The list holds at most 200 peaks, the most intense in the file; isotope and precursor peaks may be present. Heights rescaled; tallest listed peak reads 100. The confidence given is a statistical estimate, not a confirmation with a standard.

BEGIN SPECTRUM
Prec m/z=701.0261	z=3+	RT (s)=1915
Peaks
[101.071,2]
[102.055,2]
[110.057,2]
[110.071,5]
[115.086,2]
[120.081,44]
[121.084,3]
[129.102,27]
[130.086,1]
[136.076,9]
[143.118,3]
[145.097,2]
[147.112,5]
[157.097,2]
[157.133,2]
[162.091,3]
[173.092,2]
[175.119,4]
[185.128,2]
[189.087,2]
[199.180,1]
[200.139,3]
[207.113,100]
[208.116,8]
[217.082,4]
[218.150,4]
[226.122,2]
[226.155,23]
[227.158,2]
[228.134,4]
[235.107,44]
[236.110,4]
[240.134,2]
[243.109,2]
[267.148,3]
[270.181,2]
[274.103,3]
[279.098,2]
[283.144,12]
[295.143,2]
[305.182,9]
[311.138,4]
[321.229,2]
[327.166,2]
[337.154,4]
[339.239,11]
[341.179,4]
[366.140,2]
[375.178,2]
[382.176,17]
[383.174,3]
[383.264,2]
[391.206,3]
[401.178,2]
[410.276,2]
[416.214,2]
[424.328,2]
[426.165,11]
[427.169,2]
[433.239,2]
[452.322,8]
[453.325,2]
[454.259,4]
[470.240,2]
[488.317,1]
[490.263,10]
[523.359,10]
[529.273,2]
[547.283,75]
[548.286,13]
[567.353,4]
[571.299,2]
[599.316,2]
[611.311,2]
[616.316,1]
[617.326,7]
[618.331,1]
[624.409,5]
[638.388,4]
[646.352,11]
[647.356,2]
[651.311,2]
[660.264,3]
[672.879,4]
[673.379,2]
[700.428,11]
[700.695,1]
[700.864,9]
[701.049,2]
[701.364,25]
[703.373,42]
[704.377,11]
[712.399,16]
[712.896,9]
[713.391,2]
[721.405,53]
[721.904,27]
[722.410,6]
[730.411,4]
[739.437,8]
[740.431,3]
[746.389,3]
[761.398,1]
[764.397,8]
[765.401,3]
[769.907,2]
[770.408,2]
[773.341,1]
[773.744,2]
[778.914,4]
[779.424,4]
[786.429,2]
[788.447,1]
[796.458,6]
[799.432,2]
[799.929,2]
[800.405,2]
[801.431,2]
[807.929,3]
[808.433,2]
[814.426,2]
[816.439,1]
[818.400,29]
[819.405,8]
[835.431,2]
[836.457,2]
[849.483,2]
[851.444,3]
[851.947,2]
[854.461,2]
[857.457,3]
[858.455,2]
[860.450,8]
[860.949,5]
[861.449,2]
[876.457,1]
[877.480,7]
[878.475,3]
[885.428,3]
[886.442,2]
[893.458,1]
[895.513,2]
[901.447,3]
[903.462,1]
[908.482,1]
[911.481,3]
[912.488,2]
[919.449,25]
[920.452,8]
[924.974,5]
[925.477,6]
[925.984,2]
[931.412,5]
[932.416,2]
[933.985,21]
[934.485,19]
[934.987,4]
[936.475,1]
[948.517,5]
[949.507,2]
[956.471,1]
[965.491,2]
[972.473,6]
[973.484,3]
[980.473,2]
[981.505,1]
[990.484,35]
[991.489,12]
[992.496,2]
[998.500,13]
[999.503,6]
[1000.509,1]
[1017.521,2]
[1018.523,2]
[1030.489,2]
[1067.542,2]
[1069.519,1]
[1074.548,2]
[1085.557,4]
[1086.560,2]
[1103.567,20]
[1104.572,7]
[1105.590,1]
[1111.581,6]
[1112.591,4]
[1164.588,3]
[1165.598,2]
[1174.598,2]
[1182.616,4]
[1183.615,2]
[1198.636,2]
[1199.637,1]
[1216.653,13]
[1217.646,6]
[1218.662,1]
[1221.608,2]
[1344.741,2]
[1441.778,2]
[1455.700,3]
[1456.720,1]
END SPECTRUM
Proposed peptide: SFFYDPKLIATDGVGGQSAK
Confidence: firm
Modified residues: none; Formula: C96H145N23O30; Precursor error: +1.8 ppm; Share of listed intensity explained: 77%; Bonds covered: 18 of 19; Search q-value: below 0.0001; Protein match: GTPase Obg (obg, B2UQ30); Protein positions: 57-76
Peak labels:
101.071,immonium Q
120.081,immonium F
121.084,immonium F M+1
129.102,y1-H2O
130.086,y1-NH3
136.076,immonium Y
145.097,int(AT-CO)
147.112,y1
157.097,int(GV)
157.133,int(IA-CO)
173.092,int(AT)
185.128,int(IA)
189.087,int(TD-CO)
200.139,y2-H2O
207.113,a2
208.116,a2 M+1
217.082,int(TD)
218.150,y2
226.155,int(PK)
227.158,int(PK) M+1
235.107,b2
236.110,b2 M+1
243.109,int(GGQ)
267.148,int(FF-CO)
274.103,int(TDG)
279.098,int(YD)
283.144,int(FY-CO)
295.143,int(FF)
305.182,y3
311.138,int(FY)
339.239,int(PKL)
341.179,int(DPK)
382.176,b3
416.214,y4-NH3
426.165,int(FYD)
427.169,int(FYD) M+1
433.239,y4
452.322,int(PKLI)
453.325,int(PKLI) M+1
490.263,y5
523.359,int(PKLIA)
529.273,y6-H2O
547.283,y6
548.286,y6 M+1
624.409,int(PKLIAT)
646.352,y7
647.356,y7 M+1
660.264,b5
672.879,y14²⁺
673.379,y14²⁺ M+1
703.373,y8
704.377,y8 M+1
712.399,y15-H2O²⁺
712.896,y15-H2O²⁺ M+1
721.405,y15²⁺
721.904,y15²⁺ M+1
722.410,y15²⁺ M+2
769.907,y16-H2O²⁺
770.408,y16-NH3²⁺
778.914,y16²⁺
818.400,y9
819.405,y9 M+1
851.444,y17-H2O²⁺
851.947,y17-H2O²⁺ M+1
860.450,y17²⁺
860.949,y17²⁺ M+1
861.449,y17²⁺ M+2
919.449,y10
920.452,y10 M+1
924.974,y18-H2O²⁺
925.477,y18-H2O²⁺ M+1
925.984,y18-H2O²⁺ M+2
933.985,y18²⁺
934.485,y18²⁺ M+1
934.987,y18²⁺ M+2
972.473,y11-H2O
973.484,y11-H2O M+1
990.484,y11
991.489,y11 M+1
992.496,y11 M+2
998.500,b8
999.503,b8 M+1
1000.509,b8 M+2
1085.557,y12-H2O
1086.560,y12-H2O M+1
1103.567,y12
1104.572,y12 M+1
1111.581,b9
1112.591,b9 M+1
1182.616,b10
1183.615,b10 M+1
1198.636,y13-H2O
1199.637,y13-H2O M+1
1216.653,y13
1217.646,y13 M+1
1344.741,y14

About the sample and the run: The biological source of the sample is Akkermansia muciniphila ATCC BAA-835. Sample details: strain: MucT (ATCC BAA-835); material: cells; medium: basal medium; treatment: vehicle control; time: 21 h. The digest was prepared with trypsin. Fragmentation: HCD; instrument: Orbitrap Exploris 480.